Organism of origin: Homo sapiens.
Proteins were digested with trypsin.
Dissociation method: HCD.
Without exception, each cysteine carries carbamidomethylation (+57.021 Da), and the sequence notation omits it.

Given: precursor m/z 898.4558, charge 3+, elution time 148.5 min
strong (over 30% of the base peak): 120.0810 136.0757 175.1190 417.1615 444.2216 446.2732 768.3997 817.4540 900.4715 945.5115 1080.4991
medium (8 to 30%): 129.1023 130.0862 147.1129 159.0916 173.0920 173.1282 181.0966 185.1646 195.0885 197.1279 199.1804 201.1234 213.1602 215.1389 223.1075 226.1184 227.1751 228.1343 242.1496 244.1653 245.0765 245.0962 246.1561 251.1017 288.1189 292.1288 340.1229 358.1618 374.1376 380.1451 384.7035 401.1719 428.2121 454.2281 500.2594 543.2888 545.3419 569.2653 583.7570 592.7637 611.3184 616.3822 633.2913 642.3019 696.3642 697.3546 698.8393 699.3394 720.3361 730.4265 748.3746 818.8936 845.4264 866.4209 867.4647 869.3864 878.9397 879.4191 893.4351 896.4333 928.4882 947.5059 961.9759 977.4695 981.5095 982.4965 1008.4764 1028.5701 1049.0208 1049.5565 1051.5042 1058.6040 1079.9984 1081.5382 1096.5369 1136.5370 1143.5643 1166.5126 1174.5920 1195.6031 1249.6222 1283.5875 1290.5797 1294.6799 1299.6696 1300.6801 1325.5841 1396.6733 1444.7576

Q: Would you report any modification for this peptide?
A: No modification to report.

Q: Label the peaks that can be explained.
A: 175.1190: y1 | 246.1561: y2 | 446.2732: y4 | 545.3419: y5 | 616.3822: y6 | 730.4265: y7 | 817.4540: y8 | 945.5115: y9 | 1058.6040: y10 | 1300.6801: y12 | 1444.7576: y14 | 245.0765: b2 | 401.1719: b3 | 611.3184: b5 | 845.4264: b7 | 1008.4764: b8 | 1136.5370: b9 | 1249.6222: b10 | 697.3546: b12^2+ | 982.4965: b17^2+ | 928.4882: y9-NH3 | 866.4209: b15-NH3^2+ | 120.0810: Imm-F | 136.0757: Imm-Y

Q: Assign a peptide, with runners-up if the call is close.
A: EDRPISFYQLGSNQLQSNAVSLAR
Certainty: 90%
Probable second peptide in the scan: DRPQEADGIDSVIVVDNVPQVGPDR (3+, m/z 897.45): 444.2216: y4 | 543.2888: y5 | 768.3997: y7 | 867.4647: y8 | 981.5095: y9 | 1096.5369: y10 | 1195.6031: y11 | 1283.5875: b12 | 1294.6799: y12 | 1396.6733: b13